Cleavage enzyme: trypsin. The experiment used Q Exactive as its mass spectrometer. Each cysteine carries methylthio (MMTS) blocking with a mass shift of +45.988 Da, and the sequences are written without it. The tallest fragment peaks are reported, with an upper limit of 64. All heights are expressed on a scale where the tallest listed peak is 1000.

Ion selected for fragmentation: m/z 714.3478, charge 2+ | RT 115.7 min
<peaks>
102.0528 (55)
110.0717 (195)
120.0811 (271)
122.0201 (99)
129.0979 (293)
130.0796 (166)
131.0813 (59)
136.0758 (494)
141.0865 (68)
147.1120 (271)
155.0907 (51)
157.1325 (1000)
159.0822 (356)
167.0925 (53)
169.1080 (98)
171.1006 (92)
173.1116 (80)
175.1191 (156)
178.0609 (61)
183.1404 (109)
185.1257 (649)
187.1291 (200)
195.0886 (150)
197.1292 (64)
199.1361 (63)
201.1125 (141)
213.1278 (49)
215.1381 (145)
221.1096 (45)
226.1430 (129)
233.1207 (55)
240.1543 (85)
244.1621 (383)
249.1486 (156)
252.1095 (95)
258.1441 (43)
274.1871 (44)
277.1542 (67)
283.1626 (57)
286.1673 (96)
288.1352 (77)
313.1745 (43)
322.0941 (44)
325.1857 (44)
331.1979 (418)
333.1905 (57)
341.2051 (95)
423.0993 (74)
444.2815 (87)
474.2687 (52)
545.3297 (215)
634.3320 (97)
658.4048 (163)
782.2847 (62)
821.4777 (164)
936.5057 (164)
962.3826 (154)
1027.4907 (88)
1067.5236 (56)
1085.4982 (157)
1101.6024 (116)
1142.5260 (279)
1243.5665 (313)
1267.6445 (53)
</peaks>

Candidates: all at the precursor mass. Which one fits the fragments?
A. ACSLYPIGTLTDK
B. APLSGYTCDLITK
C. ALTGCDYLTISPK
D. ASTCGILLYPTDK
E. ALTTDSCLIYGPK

The answer is C.

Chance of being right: 0.99
Fragment matches:
136.0758 imm Y
147.1120 y1+
157.1325 a2+
185.1257 b2+
197.1292 internal LT-H2O
215.1381 internal LT
244.1621 y2+
277.1542 internal YL
325.1857 b4-H2O+
331.1979 y3+
423.0993 internal TGCD
444.2815 y4+
545.3297 y5+
658.4048 y6+
821.4777 y7+
936.5057 y8+
1085.4982 y9+
1142.5260 y10+
1243.5665 y11+